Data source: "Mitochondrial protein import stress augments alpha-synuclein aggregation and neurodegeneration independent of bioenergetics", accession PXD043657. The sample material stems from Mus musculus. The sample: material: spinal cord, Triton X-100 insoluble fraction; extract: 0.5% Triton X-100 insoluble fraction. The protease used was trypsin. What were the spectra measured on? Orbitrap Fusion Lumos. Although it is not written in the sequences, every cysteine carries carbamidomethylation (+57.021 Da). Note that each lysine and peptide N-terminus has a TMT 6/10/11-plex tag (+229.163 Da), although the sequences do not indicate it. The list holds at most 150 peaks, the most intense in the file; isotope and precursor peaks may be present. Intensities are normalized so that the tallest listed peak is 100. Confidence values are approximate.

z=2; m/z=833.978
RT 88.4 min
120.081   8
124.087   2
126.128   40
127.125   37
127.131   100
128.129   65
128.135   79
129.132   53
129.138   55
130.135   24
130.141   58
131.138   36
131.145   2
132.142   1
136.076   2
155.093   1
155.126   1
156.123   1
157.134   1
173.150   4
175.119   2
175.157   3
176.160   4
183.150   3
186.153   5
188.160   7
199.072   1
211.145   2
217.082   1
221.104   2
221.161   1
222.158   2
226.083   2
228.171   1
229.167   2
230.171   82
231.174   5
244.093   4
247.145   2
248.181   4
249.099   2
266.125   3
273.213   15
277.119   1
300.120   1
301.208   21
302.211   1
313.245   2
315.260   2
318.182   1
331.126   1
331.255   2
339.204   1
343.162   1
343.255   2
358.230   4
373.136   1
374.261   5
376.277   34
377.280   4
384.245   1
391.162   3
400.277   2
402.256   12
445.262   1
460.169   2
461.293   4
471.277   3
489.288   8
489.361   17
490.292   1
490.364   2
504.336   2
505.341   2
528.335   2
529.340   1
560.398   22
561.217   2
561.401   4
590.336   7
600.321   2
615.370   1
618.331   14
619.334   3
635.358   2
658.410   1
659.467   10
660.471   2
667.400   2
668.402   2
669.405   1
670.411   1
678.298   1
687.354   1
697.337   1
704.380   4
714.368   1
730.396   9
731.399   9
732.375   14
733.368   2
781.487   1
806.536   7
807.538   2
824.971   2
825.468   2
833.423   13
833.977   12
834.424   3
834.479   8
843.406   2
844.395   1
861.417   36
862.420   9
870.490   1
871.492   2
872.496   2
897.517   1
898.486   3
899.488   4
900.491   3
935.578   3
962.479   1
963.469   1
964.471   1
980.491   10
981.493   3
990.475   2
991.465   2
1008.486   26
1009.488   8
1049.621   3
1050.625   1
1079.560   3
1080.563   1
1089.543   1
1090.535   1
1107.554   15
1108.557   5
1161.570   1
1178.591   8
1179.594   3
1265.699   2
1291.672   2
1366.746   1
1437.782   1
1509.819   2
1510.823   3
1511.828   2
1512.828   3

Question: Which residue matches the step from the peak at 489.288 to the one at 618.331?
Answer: The two peaks differ by 129.043; this matches glutamate (E), residue mass 129.043.

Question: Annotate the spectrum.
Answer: 376.277 (y1), 489.361 (y2), 560.398 (y3), 659.467 (y4), 806.536 (y5), 935.578 (y6), 1049.621 (y7), 1265.699 (y9), 1366.746 (y10), 301.208 (b1), 402.256 (b2), 489.288 (b3), 618.331 (b4), 732.375 (b5), 861.417 (b6), 1008.486 (b7), 1107.554 (b8), 1178.591 (b9), 1291.672 (b10), 384.245 (b2-H2O), 471.277 (b3-H2O), 600.321 (b4-H2O), 714.368 (b5-H2O), 843.406 (b6-H2O), 844.395 (b6-NH3), 990.475 (b7-H2O), 991.465 (b7-NH3), 1089.543 (b8-H2O), 1090.535 (b8-NH3), 1161.570 (b9-NH3), 273.213 (a1), 374.261 (a2), 461.293 (a3), 590.336 (a4), 704.380 (a5), 833.423 (a6), 980.491 (a7), 1079.560 (a8), 824.971 (prec-H2O 2+), 825.468 (prec-NH3 2+), 833.977 (prec 2+), 199.072 (internal SE-H2O), 217.082 (internal SE), 226.083 (internal EN-H2O), 244.093 (internal EN), 247.145 (internal FV), 277.119 (internal EF), 318.182 (internal FVA), 331.126 (internal SEN), 373.136 (internal ENE), 391.162 (internal NEF), 460.169 (internal SENE), 120.081 (F immonium), 230.171 (whole tag), 126.128 (reporter), 127.125 (reporter), 127.131 (reporter), 128.129 (reporter), 128.135 (reporter), 129.132 (reporter), 129.138 (reporter), 130.135 (reporter), 130.141 (reporter), 131.138 (reporter), 131.145 (reporter), 132.142 (reporter M+1), 231.174 (whole tag M+1), 302.211 (b1 M+1), 377.280 (y1 M+1), 490.292 (b3 M+1), 490.364 (y2 M+1), 561.401 (y3 M+1), 619.334 (b4 M+1), 660.471 (y4 M+1), 807.538 (y5 M+1), 834.424 (a6 M+1), 834.479 (prec 2+ M+1), 862.420 (b6 M+1), 981.493 (a7 M+1), 1009.488 (b7 M+1), 1050.625 (y7 M+1), 1080.563 (a8 M+1), 1108.557 (b8 M+1), 1179.594 (b9 M+1)

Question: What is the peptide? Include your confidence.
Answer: ATSENEFVALK (99%)
Probable co-eluting peptide: LGQSDPAPLQHQVDIYQK [z=3] - 400.277 (b2), 504.336 (y2), 528.335 (b3), 615.370 (b4), 667.400 (y3), 730.396 (b5), 898.486 (b7)